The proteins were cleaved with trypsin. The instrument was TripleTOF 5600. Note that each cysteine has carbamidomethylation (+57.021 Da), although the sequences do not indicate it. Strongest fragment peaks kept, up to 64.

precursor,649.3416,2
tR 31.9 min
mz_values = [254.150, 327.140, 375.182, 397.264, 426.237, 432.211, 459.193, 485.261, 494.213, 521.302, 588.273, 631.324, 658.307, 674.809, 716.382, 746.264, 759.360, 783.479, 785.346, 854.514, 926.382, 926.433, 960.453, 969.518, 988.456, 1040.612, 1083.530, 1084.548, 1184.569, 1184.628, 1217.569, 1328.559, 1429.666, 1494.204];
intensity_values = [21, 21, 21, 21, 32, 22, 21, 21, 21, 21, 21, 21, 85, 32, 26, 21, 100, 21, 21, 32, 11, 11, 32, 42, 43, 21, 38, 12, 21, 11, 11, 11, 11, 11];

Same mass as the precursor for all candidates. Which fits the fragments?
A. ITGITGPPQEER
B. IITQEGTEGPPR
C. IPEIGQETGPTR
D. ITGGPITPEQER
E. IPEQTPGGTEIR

Result: D, ITGGPITPEQER. Totals of matched b and y ions: 3 for A, 1 for B, 1 for C, 7 for D and 1 for E.

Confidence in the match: secure
What each peak is:
254.150 b3-H2O
426.237 b5
485.261 y8++
521.302 b6-H2O
658.307 y5
759.360 y6
969.518 y8
1083.530 y10
1184.569 y11